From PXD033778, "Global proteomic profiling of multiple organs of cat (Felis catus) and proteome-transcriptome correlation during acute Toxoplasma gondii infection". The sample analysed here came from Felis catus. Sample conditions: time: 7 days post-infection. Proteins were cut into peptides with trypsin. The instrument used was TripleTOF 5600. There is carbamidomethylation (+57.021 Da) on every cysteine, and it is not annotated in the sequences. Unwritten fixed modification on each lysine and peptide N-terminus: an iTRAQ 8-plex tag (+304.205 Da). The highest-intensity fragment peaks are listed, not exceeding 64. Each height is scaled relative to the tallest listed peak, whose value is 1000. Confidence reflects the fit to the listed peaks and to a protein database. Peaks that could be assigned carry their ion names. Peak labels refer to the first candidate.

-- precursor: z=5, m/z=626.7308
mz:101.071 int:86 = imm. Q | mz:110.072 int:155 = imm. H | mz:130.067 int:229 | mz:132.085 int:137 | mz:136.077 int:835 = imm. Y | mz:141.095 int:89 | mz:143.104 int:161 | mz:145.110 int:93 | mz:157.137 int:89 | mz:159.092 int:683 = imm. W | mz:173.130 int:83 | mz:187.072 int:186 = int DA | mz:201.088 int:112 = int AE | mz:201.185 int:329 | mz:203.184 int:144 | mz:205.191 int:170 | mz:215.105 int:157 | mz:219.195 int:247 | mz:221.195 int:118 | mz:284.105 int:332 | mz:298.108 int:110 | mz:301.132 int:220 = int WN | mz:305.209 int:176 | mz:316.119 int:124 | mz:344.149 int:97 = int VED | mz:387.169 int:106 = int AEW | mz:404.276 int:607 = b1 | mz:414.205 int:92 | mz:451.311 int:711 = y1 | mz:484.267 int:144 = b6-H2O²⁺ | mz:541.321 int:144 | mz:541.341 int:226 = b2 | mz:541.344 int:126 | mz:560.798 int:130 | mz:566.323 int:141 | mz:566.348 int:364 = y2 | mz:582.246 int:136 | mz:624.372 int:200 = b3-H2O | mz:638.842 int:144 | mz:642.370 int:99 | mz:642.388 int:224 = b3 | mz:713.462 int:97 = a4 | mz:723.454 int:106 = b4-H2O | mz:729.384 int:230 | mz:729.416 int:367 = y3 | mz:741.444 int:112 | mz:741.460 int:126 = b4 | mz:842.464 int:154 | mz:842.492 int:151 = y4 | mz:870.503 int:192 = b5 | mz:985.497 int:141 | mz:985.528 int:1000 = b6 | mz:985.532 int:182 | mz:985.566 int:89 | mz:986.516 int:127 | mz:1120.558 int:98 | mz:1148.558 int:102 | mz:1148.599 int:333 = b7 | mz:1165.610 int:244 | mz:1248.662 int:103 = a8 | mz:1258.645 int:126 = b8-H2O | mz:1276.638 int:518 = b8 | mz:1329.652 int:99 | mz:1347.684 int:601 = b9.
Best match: VHTVEDYQAIVDAEWNILYDK
Est. probability: 99%
Competing matches: none found
Molecular formula: C129[13C]14H217N33[15N]2O43; Monoisotopic mass: 3128.6280 Da; Backbone bonds with an ion: 13 of 20; Source protein: T-complex protein 1 subunit eta (CCT7, A0ABI7X8I1); Protein's organism: Felis catus; Order taken from the database: I10-I17